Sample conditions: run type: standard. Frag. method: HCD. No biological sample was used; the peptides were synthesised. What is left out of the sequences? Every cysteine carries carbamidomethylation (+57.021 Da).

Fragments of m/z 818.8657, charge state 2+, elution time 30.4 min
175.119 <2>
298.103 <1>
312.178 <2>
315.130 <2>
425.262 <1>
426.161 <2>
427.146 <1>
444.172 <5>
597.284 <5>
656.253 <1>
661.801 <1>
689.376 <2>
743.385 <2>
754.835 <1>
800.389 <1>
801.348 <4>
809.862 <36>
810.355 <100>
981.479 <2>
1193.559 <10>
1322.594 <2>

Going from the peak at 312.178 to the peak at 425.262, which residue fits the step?
They sit 113.084 apart, and that matches leucine or isoleucine (L/I) (residue mass 113.084).

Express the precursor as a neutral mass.
Evaluating 2 × (m/z − 1.00728) gives 1635.717 Da.

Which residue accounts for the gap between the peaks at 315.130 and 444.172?
Taking the difference yields 129.042, in agreement with glutamate (E), residue mass 129.043.

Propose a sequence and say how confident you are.
1) QGEEPDYETYLHR - 99%

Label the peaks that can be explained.
175.119 → y1
298.103 → b3-17
312.178 → y2
315.130 → b3
425.262 → y3
426.161 → b4-18
427.146 → b4-17
444.172 → b4
597.284 → y9^2
656.253 → b6
661.801 → y10^2
689.376 → y5
754.835 → y12^2
809.862 → precursor-18^2
810.355 → precursor-17^2
981.479 → y7
1193.559 → y9
1322.594 → y10

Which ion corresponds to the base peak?
m/z 810.355 is identified as precursor-17^2, representing the whole peptide after loss of ammonia.